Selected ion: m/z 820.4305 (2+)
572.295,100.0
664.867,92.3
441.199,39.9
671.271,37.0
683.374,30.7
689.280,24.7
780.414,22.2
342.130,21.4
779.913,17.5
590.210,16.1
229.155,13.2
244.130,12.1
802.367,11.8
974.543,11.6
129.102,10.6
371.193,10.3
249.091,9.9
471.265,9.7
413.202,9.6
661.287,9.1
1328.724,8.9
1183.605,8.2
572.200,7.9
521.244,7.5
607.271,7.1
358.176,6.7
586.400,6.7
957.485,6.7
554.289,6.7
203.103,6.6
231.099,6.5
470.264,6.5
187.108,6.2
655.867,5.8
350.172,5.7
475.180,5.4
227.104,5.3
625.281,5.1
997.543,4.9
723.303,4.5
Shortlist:
* NKDVWNSLPPDVQK [toss-up]
Observed mass: 1638.846 Da
Peak annotations:
y(6)	683.374
y(1)-H2O	129.102
y(4)-H2O	471.265
y(10)	1183.605
b(3)	358.176
b(8)	957.485
y(9)	997.543

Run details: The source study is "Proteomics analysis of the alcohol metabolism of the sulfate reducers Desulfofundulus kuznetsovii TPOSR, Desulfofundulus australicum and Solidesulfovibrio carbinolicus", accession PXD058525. Conditions of this sample: organism: Desulfofundulus kuznetsovii; strain: TPOSR; material: cells; genotype: wild type; treatment: electron donor: butanol; dose: 5 mM; medium: sulfate basal medium with cobalt and vitamin B12; time: mid-exponential phase; setting: 55 °C. Proteins were subjected to digestion with trypsin. Instrument: Orbitrap Exploris 480; fragmentation: HCD.